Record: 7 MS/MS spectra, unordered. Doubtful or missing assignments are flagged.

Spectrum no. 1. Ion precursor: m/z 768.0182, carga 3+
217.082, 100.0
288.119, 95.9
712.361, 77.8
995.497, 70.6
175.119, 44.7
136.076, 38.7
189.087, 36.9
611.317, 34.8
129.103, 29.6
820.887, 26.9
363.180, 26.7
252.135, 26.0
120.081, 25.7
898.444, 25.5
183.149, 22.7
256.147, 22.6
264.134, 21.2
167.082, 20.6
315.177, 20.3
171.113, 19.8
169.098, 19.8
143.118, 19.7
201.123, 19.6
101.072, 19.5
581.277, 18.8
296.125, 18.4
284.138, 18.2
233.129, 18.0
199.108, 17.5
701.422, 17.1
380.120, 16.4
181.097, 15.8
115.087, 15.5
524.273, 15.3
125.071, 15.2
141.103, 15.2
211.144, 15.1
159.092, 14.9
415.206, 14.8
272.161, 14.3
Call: SEAVT(ph)PTTPASANPWTSFTTR (very low, 35%); or SEAVTPTT(ph)PASANPWTSFTTR (very low, 25%); or SEAVTPTTPAS(ph)ANPWTSFTTR (very low, 15%); or SEAVTPT(ph)TPASANPWTSFTTR (very low, 10%)
Taxon: Neurospora crassa
Peak annotations for the first candidate:
y1	175.119
y5	611.317
y6	712.361
y7	898.444
y8	995.497
b2	217.082
b3	288.119
a2	189.087
PA-28 internal	141.103
AV-28 internal	143.118
PA internal	169.098
AV internal	171.113
PT-18 internal	181.097
PT internal	199.108
PW-28 internal	256.147
PW internal	284.138
T(ph)PT internal	380.120
F immonium	120.081
W immonium	159.092

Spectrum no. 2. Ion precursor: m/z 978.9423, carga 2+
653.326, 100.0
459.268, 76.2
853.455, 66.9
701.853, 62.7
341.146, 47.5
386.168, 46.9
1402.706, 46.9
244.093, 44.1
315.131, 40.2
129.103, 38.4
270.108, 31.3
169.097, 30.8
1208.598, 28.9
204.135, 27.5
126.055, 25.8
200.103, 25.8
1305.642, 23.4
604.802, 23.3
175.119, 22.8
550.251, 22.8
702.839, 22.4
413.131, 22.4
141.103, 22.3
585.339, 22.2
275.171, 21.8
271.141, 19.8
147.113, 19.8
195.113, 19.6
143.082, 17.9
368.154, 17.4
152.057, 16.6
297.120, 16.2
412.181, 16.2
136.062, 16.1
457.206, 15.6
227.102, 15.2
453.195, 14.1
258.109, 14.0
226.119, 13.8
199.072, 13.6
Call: DGAAAAPPPEEPS(ph)IDGVQR (high, 99%)
Mass error: +3.8 ppm
Taxon: Neurospora crassa
Residues whose order the peaks leave open: D1-A3, P7-D15, G16-Q18
Peak annotations:
y1	175.119
y4	459.268
b3	244.093
b4	315.131
b5	386.168
b6	457.206
y8-98	853.455
y11-98	1208.598
y11-98^2	604.802
y12-98	1305.642
y12-98^2	653.326
y13-98	1402.706
y13-98^2	701.853
b4-18	297.120
b5-18	368.154
AP-28 internal	141.103
AA internal	143.082
AP internal	169.097
PP internal	195.113
GAA internal	200.103
PE internal	227.102
GAAA internal	271.141
PPPEE internal	550.251

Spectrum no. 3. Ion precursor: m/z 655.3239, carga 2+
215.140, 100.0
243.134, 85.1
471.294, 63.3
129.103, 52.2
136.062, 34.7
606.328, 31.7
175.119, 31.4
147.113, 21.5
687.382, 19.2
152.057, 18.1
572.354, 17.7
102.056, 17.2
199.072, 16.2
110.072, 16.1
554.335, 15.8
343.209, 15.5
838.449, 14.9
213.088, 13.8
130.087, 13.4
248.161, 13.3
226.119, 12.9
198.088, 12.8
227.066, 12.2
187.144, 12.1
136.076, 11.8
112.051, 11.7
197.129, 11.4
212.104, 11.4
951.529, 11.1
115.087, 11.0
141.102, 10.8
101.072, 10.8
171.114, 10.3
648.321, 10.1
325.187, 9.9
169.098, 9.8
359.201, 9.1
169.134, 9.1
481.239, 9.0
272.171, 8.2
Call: IELGTGST(ph)PNLK (low, 55%); or IELGT(ph)GSTPNLK (very low, 25%); or IELGTGS(ph)TPNLK (very low, 10%)
Taxon: Neurospora crassa
Peak annotations for the first candidate:
y1	147.113
y4	471.294
b2	243.134
y1-18	129.103
y1-17	130.087
y5-98	554.335
a2	215.140
precursor-98^2	606.328
LG internal	171.114
PN internal	212.104
PNL internal	325.187
E immonium	102.056

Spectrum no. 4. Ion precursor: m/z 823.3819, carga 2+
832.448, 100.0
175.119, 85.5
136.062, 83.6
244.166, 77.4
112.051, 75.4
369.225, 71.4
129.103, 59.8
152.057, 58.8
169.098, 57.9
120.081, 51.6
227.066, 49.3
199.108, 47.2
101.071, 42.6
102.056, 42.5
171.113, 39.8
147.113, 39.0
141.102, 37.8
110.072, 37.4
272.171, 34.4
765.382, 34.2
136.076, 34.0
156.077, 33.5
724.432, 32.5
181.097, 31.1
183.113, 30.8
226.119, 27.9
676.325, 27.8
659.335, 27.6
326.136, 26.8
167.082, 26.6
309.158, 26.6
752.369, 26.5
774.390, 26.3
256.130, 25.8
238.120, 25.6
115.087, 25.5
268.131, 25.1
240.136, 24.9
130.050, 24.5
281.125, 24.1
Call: QVSGS(ph)FQPHTQPPR (low, 50%); or QVS(ph)GSFQPHTQPPR (low, 40%)
Taxon: Neurospora crassa
Peak annotations for the first candidate:
y1	175.119
y2	272.171
y3	369.225
y7	832.448
a1	101.071
precursor-98^2	774.390
H immonium	110.072
F immonium	120.081

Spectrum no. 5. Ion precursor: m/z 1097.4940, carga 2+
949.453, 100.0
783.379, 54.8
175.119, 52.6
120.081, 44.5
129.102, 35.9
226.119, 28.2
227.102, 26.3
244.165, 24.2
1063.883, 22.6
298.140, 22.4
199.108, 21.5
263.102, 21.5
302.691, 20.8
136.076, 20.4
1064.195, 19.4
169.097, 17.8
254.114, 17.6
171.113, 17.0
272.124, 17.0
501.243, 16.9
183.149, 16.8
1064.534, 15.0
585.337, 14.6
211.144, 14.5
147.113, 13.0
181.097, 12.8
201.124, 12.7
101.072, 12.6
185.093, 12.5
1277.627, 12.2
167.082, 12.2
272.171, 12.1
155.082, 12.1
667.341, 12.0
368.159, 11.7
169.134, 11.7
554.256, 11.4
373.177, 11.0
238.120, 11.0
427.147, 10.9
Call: FDLSPTGTGSALPS(ph)PGQYYR (fairly high, 90%)
Mass error: -2.1 ppm
Taxon: Neurospora crassa
Residues whose order the peaks leave open: F1-D2, L3-S14, P15-Q17
Peak annotations:
y1	175.119
y3	501.243
y6	783.379
b2	263.102
y8-98	949.453
y12-98	1277.627
Q immonium	101.072
F immonium	120.081
Y immonium	136.076

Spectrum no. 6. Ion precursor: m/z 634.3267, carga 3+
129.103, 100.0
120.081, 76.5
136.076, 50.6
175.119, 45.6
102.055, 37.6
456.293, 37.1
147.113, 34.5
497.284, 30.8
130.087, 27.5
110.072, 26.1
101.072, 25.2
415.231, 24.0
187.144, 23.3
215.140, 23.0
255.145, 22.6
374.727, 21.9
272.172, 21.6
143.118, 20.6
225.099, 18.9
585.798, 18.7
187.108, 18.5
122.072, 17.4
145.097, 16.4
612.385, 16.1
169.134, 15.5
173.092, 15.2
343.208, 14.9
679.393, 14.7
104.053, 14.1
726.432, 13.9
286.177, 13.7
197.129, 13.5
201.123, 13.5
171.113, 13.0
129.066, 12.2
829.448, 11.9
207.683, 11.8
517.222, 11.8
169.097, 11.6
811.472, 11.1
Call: GRSPVIS(ph)PTDSPRPLNK (medium, 75%); or GRSPVISPT(ph)DSPRPLNK (very low, 10%)
Taxon: Neurospora crassa
Peak annotations for the first candidate:
y1	147.113
y7	811.472
b5	497.284
y1-18	129.103
y1-17	130.087
b7-98	679.393

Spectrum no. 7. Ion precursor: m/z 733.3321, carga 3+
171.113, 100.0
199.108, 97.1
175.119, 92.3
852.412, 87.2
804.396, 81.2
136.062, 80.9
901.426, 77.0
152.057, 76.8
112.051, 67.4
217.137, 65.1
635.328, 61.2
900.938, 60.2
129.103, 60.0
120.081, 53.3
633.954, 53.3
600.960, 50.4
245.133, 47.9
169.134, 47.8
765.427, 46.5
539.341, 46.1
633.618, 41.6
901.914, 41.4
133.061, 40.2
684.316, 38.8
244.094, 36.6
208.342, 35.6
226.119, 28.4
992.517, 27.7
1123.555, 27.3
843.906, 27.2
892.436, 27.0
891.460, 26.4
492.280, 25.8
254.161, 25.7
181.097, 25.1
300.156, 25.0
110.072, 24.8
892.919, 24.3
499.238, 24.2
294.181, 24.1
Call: TPTPPSTTSSGGRS(ph)PQEQFR (low, 50%); or TPTPPSTTSS(ph)GGRSPQEQFR (very low, 5%)
Peak annotations for the first candidate:
y1	175.119
y6	804.396
y17^3	633.618
b2	199.108
b3	300.156
y17-98^2	900.938
b2-18	181.097
b9-18	852.412
a2	171.113
F immonium	120.081
y17^3 M+1	633.954

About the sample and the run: Sample organism: Neurospora crassa. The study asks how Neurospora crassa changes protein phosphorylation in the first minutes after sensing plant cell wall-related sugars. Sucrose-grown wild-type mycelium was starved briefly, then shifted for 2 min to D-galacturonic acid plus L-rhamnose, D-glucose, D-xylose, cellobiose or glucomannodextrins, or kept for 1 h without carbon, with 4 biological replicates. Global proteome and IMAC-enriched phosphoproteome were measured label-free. Mycelia lysed, reduced, alkylated, trypsin digested, C18 desalted; 200 µg peptides enriched for phosphopeptides by Fe3+-NTA IMAC; label-free LC-MS/MS on Q Exactive (HF) for global and phospho-proteome. Digest: trypsin.